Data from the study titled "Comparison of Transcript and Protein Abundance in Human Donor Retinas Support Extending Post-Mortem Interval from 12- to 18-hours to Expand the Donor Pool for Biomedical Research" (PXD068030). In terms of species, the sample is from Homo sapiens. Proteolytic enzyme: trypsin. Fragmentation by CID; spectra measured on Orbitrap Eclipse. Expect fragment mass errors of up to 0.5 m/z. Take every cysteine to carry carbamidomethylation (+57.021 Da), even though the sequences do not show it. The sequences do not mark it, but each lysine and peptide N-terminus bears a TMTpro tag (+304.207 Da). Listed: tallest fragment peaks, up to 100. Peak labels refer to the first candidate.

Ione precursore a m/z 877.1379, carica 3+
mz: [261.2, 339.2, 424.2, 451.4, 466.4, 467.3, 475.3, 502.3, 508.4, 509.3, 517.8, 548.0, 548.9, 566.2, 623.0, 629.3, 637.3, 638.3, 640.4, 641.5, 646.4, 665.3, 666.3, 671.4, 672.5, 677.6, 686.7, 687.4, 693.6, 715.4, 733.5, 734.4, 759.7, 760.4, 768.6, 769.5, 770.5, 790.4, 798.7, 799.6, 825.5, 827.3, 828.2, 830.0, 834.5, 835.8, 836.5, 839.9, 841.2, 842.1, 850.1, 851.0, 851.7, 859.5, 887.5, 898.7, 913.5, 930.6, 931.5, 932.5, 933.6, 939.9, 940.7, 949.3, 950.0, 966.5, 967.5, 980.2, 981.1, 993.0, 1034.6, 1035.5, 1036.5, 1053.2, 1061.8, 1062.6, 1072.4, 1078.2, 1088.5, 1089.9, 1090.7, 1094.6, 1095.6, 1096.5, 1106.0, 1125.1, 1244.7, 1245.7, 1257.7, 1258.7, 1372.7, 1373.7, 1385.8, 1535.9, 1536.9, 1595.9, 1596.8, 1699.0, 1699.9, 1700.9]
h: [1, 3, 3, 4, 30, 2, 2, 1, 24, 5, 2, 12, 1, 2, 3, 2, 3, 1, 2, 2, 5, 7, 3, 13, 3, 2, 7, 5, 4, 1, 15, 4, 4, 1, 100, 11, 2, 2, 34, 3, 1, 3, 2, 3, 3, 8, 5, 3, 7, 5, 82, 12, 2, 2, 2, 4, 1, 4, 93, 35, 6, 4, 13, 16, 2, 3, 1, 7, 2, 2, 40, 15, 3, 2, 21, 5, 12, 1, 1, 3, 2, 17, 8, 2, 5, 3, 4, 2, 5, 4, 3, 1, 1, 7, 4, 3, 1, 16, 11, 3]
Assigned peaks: 451.4 (y(1)) | 508.4 (y(2)) | 671.4 (y(3)) | 834.5 (y(4)) | 931.5 (y(5)) | 466.4 (y(5)++) | 1094.6 (y(6)) | 548.0 (y(6)++) | 1257.7 (y(7)) | 1385.8 (y(8)) | 1595.9 (y(10)) | 798.7 (y(10)++) | 949.3 (y(13)++) | 475.3 (b(2)) | 646.4 (b(4)) | 733.5 (b(5)) | 887.5 (b(7)) | 1034.6 (b(8)) | 1244.7 (b(10)) | 623.0 (b(10)++) | 1372.7 (b(11)) | 1535.9 (b(12)) | 768.6 (b(12)++) | 1699.0 (b(13)) | 850.1 (b(13)++) | 898.7 (b(14)++) | 980.2 (b(15)++) | 1061.8 (b(16)++) | 940.7 (y(13)-NH3++) | 509.3 (y(2) M+1) | 672.5 (y(3) M+1) | 734.4 (b(5) M+1) | 932.5 (y(5) M+1) | 1035.5 (b(8) M+1) | 1095.6 (y(6) M+1) | 1245.7 (b(10) M+1) | 1258.7 (y(7) M+1) | 1373.7 (b(11) M+1) | 1536.9 (b(12) M+1) | 1596.8 (y(10) M+1) | 1699.9 (b(13) M+1)
Leading candidate: GLGNSPGFPLQYYPYYGK - 0.99
Modified residues: only the fixed ones; Mass error: +1.7 ppm; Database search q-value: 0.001; Protein match: Sodium/potassium-transporting ATPase subunit beta-1 (ATP1B1, P05026); Protein positions: 231-248; Organism: Homo sapiens; Measured neutral mass: 2628.392 Da; Peptide ends: one end was not made by the enzyme